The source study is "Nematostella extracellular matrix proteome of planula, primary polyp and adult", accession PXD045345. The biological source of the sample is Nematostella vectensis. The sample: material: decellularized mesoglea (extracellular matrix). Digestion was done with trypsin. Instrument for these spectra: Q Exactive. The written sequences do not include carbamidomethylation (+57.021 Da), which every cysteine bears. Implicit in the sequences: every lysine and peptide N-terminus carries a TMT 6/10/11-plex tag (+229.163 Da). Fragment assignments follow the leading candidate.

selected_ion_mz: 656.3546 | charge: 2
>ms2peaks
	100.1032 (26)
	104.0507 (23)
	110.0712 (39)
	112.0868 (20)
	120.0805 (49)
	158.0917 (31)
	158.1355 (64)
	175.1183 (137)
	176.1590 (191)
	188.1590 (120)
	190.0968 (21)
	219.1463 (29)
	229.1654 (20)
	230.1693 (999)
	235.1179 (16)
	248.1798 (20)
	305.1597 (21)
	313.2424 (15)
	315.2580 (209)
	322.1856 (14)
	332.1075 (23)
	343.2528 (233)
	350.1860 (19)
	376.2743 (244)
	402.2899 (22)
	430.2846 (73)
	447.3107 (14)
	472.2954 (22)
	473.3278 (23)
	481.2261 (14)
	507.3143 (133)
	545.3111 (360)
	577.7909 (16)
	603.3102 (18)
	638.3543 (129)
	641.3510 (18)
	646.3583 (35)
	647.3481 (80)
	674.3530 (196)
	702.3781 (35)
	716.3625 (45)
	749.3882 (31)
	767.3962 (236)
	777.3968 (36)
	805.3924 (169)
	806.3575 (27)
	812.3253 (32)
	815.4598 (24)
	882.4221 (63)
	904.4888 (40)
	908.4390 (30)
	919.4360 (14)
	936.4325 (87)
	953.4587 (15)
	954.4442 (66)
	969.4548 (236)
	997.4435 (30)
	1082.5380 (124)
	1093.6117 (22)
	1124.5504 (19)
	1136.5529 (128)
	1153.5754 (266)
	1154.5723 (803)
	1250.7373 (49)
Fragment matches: 376.27 is y1; 507.31 is y2; 638.35 is y3; 767.40 is y4; 882.42 is y5; 969.45 is y6; 343.25 is b1; 430.28 is b2; 545.31 is b3; 674.35 is b4; 805.39 is b5; 936.43 is b6; 749.39 is y4-H2O; 315.26 is a1; 402.29 is a2; 646.36 is a4; 777.40 is a5; 908.44 is a6; 647.35 is precursor-H2O^2; 332.11 is internal SDE; 104.05 is imm M; 230.17 is tag ion
Proposed peptide: LSDEMMK
Reliability: 0.99
Next best: none in contention
Theoretical neutral mass: 1310.6980 Da | Mass error: -2.5 ppm | Explained intensity: 57% | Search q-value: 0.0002 | Protein match: Eukaryotic translation initiation factor 3 subunit H (v1g168210, A7SA47)